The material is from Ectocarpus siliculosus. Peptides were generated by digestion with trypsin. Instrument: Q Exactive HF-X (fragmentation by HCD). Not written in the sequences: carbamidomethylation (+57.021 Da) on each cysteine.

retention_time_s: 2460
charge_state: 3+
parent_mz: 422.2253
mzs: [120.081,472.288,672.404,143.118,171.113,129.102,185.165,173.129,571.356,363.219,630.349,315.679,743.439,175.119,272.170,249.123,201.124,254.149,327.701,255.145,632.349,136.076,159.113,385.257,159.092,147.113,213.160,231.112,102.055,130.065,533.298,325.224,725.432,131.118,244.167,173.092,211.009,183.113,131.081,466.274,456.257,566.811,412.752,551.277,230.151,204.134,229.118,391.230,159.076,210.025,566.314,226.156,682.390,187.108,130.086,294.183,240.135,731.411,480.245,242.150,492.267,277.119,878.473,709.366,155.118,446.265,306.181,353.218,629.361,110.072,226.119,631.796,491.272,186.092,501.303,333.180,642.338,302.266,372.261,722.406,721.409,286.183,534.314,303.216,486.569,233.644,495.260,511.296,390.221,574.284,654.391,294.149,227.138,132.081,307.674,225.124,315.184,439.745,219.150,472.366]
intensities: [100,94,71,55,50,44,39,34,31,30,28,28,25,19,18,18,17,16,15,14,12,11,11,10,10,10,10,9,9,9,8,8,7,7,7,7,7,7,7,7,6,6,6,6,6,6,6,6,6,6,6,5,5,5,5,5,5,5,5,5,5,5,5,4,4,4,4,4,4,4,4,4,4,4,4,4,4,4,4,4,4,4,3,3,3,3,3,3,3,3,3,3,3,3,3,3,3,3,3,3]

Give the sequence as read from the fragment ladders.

The precursor m/z of 422.2253 at charge 3+ translates to a neutral mass of 1263.654 Da.

y fragments, read from the C-terminus, starting with one water and one proton (19.018):
y1 147.113: +128.095 = K
y2 244.167: +97.054 = P
y3 372.261: +128.094 = K
y4 501.303: +129.042 = E
y5 632.349: +131.046 = M
y6 731.411: +99.062 = V
y7 878.473: +147.062 = F
Going from the last y ion to the whole peptide (MH+): 386.19 = residues not identified by this step

The steps fix (386.19 Da)FVMEKPK, where a mass stands for residues that they leave open.

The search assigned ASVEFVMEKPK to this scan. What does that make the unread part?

ASVE weighs 386.180, for the gap of 386.19.
Total: 1263.653 Da calculated, 1263.654 Da from the precursor.

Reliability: 99%
Ion assignments: y1 = 147.113; y2 = 244.167; y3 = 372.261; y4 = 501.303; y5 = 632.349; y6 = 731.411; y7 = 878.473; y7++ = 439.745; b2 = 159.076; y1-H2O = 129.102; y1-NH3 = 130.086; y2-H2O = 226.156; y2-NH3 = 227.138; y4-H2O++ = 242.150; y5-H2O++ = 307.674; y8-H2O++ = 495.260; b3-H2O = 240.135; b10-NH3++ = 551.277; a2 = 131.081; a3 = 230.151; imm. E = 102.055; imm. F = 120.081
Likely interfering peptide: VATVSLPR, 2+, precursor 421.76. Ions: b2 = 171.113; y1 = 175.119; y2 = 272.170; y3 = 385.257; y4 = 472.288; y5 = 571.356; y6 = 672.404; y7 = 743.439